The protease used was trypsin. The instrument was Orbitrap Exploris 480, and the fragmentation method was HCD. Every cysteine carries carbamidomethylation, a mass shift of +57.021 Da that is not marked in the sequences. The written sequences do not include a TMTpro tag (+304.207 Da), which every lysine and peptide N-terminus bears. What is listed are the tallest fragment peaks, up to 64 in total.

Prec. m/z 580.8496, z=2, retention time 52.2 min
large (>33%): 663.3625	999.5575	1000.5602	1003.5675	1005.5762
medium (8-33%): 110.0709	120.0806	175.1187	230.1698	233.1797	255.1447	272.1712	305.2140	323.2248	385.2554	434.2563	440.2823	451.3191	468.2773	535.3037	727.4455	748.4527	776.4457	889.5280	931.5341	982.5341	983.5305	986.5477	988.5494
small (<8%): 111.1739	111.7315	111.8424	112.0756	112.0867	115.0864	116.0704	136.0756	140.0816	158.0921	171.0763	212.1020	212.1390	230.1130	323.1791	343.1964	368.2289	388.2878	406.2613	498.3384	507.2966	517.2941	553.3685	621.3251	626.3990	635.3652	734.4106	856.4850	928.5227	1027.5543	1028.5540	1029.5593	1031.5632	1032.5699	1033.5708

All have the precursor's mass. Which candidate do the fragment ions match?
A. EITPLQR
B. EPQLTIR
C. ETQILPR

(C)
Count of matched b and y ions: 3 for A, 3 for B and 11 for C.

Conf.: 0.99
Assigned peaks: 112.0867 [R-NH3 immonium]; 158.0921 [y1-NH3]; 175.1187 [y1]; 255.1447 [y2-NH3]; 272.1712 [y2]; 305.2140 [tag ion]; 343.1964 [internal-TQI]; 368.2289 [y3-NH3]; 385.2554 [y3]; 406.2613 [a1]; 434.2563 [b1]; 498.3384 [y4]; 517.2941 [b2-H2O]; 535.3037 [b2]; 626.3990 [y5]; 635.3652 [a3]; 663.3625 [b3]; 727.4455 [y6]; 748.4527 [a4]; 776.4457 [b4]; 889.5280 [b5]